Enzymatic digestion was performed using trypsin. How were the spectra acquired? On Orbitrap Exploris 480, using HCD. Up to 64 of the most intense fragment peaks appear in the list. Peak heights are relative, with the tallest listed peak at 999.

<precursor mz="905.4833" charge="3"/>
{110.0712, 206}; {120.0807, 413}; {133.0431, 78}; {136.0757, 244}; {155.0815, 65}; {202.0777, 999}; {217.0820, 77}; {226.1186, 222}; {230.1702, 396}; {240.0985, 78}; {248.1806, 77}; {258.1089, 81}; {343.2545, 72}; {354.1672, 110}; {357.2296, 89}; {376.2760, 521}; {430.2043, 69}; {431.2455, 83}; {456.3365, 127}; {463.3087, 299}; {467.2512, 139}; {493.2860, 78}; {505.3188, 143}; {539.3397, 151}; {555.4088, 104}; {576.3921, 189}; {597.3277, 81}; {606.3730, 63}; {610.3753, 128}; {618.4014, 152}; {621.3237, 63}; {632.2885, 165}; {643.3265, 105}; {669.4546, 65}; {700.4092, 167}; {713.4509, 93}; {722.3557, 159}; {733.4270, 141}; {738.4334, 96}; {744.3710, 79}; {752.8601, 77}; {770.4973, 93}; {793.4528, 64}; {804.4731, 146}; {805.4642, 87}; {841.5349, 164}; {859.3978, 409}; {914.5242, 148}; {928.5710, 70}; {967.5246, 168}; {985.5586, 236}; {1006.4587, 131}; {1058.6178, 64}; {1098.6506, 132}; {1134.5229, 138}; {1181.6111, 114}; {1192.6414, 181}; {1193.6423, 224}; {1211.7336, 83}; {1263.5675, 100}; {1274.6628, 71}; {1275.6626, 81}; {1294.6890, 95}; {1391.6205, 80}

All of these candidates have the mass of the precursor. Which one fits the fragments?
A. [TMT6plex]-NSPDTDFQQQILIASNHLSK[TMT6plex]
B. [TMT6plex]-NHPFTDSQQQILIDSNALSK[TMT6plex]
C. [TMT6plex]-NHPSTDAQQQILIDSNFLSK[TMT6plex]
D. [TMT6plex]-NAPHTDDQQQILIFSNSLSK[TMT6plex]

(A)
Matched b and y ion counts: 17 for A, 3 for B, 3 for C and 3 for D.

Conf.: good
Peak labels:
- y1, 376.2760
- y2, 463.3087
- y3, 576.3921
- y4, 713.4509
- y4++, 357.2296
- y6, 914.5242
- y7, 985.5586
- y7++, 493.2860
- y8, 1098.6506
- y9, 1211.7336
- y9++, 606.3730
- b2, 431.2455
- b4, 643.3265
- b5, 744.3710
- b6, 859.3978
- b7, 1006.4587
- b8, 1134.5229
- H immonium, 110.0712
- F immonium, 120.0807
- intact tag, 230.1702